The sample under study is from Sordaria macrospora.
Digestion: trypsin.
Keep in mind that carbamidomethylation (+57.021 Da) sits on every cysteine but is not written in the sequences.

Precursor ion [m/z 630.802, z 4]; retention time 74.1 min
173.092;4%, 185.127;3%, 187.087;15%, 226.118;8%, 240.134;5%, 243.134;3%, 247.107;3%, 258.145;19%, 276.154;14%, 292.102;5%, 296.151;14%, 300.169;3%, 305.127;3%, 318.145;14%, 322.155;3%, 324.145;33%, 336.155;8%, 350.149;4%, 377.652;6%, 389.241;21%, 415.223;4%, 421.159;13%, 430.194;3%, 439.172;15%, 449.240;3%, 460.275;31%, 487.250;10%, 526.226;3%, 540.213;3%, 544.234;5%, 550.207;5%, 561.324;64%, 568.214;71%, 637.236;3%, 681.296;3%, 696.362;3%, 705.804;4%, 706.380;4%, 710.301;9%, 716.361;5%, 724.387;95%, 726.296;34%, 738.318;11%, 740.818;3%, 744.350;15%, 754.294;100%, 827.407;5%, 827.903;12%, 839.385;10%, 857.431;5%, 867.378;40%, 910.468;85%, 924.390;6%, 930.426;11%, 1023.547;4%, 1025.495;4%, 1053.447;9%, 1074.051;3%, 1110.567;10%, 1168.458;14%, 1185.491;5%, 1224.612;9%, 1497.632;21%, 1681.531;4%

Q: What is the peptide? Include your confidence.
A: HWDEWLGEDKNSLWYTALEK
Confidence: 99%

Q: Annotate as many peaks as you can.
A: y2 at 276.154, y3 at 389.241, y4 at 460.275, y5 at 561.324, y6 at 724.387, y7 at 910.468, y8 at 1023.547, y9 at 1110.567, y10 at 1224.612, y14^2 at 827.407, b2 at 324.145, b3 at 439.172, b4 at 568.214, b5 at 754.294, b5^2 at 377.652, b6 at 867.378, b7 at 924.390, b8 at 1053.447, b9 at 1168.458, b11^2 at 705.804, b12 at 1497.632, y2-H2O at 258.145, y6-H2O at 706.380, b3-H2O at 421.159, b4-H2O at 550.207, b12-NH3^2 at 740.818, a2 at 296.151, a5 at 726.296, a6 at 839.385, TA internal at 173.092, AL internal at 185.127, LE internal at 243.134, WL internal at 300.169, YTA-H2O internal at 318.145, WY-CO internal at 322.155, YTA internal at 336.155, WY internal at 350.149, GEDK internal at 430.194, YTAL internal at 449.240

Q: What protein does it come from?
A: Dipeptidyl-peptidase V (SMACR_04565, A0A8S9A5Q7), residues 202 to 221.

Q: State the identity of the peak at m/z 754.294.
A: The ion b5 gives the peak at m/z 754.294; it corresponds to the first 5 residues (HWDEW), charge 1+.